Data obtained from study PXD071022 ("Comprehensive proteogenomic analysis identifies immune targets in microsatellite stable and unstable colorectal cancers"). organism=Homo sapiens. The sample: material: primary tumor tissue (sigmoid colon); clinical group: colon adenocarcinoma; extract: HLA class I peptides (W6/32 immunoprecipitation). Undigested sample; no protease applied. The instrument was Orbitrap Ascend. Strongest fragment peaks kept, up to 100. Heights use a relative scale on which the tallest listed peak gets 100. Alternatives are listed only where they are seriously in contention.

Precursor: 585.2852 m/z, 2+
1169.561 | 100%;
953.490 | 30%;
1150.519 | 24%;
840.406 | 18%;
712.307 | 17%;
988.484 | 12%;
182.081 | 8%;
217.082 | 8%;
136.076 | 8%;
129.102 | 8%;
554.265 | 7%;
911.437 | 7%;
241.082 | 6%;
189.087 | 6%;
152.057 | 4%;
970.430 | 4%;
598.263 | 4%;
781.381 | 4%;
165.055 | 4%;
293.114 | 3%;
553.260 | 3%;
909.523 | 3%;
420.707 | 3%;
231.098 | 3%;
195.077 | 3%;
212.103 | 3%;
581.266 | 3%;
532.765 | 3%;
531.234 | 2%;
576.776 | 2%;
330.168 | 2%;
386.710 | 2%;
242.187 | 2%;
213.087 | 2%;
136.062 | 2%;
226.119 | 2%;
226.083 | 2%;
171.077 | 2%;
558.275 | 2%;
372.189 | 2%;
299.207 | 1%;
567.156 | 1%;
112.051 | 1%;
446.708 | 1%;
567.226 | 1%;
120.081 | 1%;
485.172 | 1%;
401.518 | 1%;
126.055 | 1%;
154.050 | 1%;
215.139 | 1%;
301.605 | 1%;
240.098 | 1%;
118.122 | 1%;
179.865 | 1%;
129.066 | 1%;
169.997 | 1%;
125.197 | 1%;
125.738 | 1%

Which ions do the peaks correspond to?
  1169.561 parent
  953.490 y7
  840.406 y6
  712.307 y5
  988.484 b8
  182.081 y1
  217.082 b2
  136.076 Y immonium
  189.087 a2
  598.263 y4
  293.114 y2-H2O
  420.707 y6²⁺
  532.765 y8-H2O²⁺
  531.234 int NRME
  576.776 parent-NH3²⁺
  330.168 b3

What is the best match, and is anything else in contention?
SELKNRMEY 99%

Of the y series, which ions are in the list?
y1, y4, y5, y6 and y7.

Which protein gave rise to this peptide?
Serine/threonine-protein kinase PLK2 (PLK2, Q9NYY3), residues 667 to 675.

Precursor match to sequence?
Calculated m/z 585.2846 implies an error of +1.0 ppm.

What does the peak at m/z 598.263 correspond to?
At m/z 598.263 the ion is y4, which denotes the last 4 residues (RMEY), charge 1+.